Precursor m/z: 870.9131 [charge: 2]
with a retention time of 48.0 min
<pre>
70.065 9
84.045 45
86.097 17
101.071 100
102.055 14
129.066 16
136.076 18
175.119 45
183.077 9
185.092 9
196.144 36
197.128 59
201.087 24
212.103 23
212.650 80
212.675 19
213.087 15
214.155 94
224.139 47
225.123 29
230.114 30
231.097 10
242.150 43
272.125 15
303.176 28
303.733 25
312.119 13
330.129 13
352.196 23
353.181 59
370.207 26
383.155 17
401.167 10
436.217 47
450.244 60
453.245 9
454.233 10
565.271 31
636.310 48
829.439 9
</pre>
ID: QLQTEYDNIADFQR [99%]
Elemental formula: C75H113N21O27 | Calculated monoisotopic mass: 1739.8115 Da | Share of listed intensity explained: 67% | Order taken from the database: Q1-L2, T4-I9
Marked peaks: 101.07 a1, 214.16 a2, 450.24 y3, 353.18 b3-NH3, 636.31 y5, 224.14 b2-H2O, 84.05 immonium E-H2O, 175.12 y1, 242.15 b2, 565.27 y4, 230.11 int(QT), 225.12 b2-NH3, 303.18 y2, 370.21 b3, 352.20 b3-H2O, 212.10 int(QT-H2O), 136.08 immonium Y, 86.10 immonium L/I, 213.09 int(TE-H2O), 102.06 immonium E, 231.10 int(TE), 454.23 b4-NH3, 453.25 b4-H2O

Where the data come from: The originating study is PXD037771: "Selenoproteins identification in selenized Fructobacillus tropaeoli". organism=Fructobacillus tropaeoli. Sample conditions: strain: CRL 2034; material: cell-free extract; medium: MRSf; time: 24 h growth; extract: size-exclusion chromatography selenium peak fraction, trypsin digest. The peptides come from proteins digested with trypsin. Instrument = Q Exactive HF; fragmentation = HCD.